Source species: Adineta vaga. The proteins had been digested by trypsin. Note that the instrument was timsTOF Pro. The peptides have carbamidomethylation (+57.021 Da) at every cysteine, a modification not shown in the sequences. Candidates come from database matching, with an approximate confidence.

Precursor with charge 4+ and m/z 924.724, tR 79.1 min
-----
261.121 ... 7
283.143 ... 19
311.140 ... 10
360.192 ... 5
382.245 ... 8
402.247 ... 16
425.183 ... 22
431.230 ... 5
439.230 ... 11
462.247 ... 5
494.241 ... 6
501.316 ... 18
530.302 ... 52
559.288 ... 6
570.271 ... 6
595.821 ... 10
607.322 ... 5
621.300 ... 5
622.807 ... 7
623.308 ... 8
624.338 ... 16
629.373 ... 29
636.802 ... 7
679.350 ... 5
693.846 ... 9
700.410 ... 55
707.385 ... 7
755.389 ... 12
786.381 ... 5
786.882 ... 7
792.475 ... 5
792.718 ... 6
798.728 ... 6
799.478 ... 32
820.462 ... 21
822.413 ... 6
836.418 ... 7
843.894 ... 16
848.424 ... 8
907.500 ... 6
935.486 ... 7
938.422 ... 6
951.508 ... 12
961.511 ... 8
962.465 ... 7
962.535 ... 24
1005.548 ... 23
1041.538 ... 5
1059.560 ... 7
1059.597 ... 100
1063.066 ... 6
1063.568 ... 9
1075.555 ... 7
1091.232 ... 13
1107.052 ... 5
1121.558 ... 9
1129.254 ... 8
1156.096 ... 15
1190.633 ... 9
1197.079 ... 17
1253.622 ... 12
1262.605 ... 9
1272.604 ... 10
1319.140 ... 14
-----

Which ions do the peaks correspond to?
y4 = 402.247 | y5 +V = 501.316 | y6 +Q = 629.373 | y7 +A = 700.410 | y8 +V = 799.478 | y9 +Y = 962.535 | y10 +P = 1059.597 | y10++ = 530.302 | y11 +M = 1190.633 | y11++ = 595.821 | y17++ = 907.500 | y19++ +PV = 1005.548 | y20++ +D = 1063.066 | y22++ +GE = 1156.096 | y32+++ = 1091.232 | y33+++ +N = 1129.254 | b2 +YF = 311.140 | b3 +N = 425.183 | b5 +PV = 621.300 | b12 = 1272.604 | b12++ = 636.802 | b15++ +IGE = 786.381 | b16++ +D = 843.894 | b23++ = 1197.079 | b24++ +L = 1253.622 | b25++ +M = 1319.140 | a2 = 283.143 | internal-PY = 261.121 | internal-PYV = 360.192 | internal-PVGK = 382.245 | internal-PYVA = 431.230 | internal-PNNL = 439.230 | internal-PVGAH = 462.247 | internal-PYVAQ = 559.288 | internal-PNNLM = 570.271 | b15++ isotope = 786.882 | y20++ isotope = 1063.568

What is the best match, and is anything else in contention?
YFNPVGAHESGLIGEDPVGKPNNLMPYVAQVAVGR, confident, 99%

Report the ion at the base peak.
The ion y10 accounts for m/z 1059.597: the last 10 residues (PYVAQVAVGR), charge 1+.

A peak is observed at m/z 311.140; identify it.
The peak at m/z 311.140 is b2: the first 2 residues (YF), charge 1+.

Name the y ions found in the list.
y4, y5, y6, y7, y8, y9, y10, y11, y17, y19, y20, y22, y32 and y33.

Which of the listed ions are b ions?
b2, b3, b5, b12, b15, b16, b23, b24 and b25.